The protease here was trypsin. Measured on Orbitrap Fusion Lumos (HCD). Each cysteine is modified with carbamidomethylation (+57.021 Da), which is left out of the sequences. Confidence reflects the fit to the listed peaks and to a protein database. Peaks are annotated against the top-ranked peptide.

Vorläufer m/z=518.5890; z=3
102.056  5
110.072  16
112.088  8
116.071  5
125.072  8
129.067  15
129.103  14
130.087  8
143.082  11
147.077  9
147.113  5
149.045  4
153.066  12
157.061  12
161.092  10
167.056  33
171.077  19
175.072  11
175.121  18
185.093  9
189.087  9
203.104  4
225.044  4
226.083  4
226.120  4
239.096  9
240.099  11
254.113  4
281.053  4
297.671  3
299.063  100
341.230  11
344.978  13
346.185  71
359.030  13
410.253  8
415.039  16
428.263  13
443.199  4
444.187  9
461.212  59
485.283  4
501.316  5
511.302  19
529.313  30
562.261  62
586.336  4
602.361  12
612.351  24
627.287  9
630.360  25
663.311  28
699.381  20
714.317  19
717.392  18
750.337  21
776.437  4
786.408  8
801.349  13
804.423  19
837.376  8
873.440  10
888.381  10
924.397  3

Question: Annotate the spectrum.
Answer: y(1) +R = 175.121; y(3) +GN = 346.185; y(4) +N(deam) = 461.212; y(5) +T = 562.261; y(6) +T = 663.311; y(7) +S = 750.337; y(8) +S = 837.376; y(9) +S = 924.397; b(3) +RAL = 341.230; b(4) +S = 428.263; b(5) +T = 529.313; b(6) +T = 630.360; b(7) +S = 717.392; b(8) +S = 804.423; y(4)-18 = 443.199; y(4)-17 = 444.187; b(4)-18 = 410.253; b(5)-18 = 511.302; b(6)-18 = 612.351; b(7)-18 = 699.381; b(8)-18 = 786.408; b(9)-18 = 873.440; a(5) = 501.316; a(6) = 602.361; int. SS-28 = 147.077; int. SS-18 = 157.061; int. ST-28 = 161.092; int. ST-18 = 171.077; int. SS = 175.072; int. TT-18 = 185.093; int. ST = 189.087; int. TT = 203.104; imm R-17 = 112.088

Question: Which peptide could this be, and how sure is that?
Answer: RALSTTSSSTTN(deam)GNR
Match confidence: 98%
Could also be: none

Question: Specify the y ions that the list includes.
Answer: y1, y3, y4, y5, y6, y7, y8 and y9.

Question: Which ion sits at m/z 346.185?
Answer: The ion at m/z 346.185 is y(3), corresponding to the last 3 residues (GNR), charge 1+.

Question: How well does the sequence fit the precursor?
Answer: By calculation the m/z is 518.5887, which means an error of +0.7 ppm.

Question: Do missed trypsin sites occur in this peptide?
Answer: 1 missed, following R1.